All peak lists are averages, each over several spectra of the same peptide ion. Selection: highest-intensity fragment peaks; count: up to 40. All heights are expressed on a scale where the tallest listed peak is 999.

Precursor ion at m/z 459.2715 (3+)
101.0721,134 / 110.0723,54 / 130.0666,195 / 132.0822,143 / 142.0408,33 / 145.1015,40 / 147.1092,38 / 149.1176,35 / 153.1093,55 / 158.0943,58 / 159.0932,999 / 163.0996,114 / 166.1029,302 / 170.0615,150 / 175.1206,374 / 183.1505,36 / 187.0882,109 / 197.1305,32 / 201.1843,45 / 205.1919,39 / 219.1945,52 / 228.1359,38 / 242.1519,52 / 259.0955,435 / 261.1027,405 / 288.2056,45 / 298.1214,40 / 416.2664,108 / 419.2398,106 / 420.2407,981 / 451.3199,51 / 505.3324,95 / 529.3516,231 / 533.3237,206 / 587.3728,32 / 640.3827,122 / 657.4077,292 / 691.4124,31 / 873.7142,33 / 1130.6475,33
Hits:
1. [+304.2054]-DIWQLQLR	high, 99%
Modifications: an iTRAQ 8-plex tag on the N-terminus
Theoretical neutral mass: 1374.7926 Da
Share of listed intensity explained: 59%
Protein: Poly(A) polymerase I (pcnB, P0ABF1)
Taxon: Escherichia coli
Residues whose order the peaks leave open: none
Assignments:
mz,ion
175.1206,y1
288.2056,y2
416.2664,y3
529.3516,y4
657.4077,y5
420.2407,b1
533.3237,b2
158.0943,y1-NH3
640.3827,y5-NH3
505.3324,a2
691.4124,a3
242.1519,int. QL
101.0721,Q immonium
159.0932,W immonium

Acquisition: The sample was sourced from Escherichia coli. Precursors were fragmented using HCD.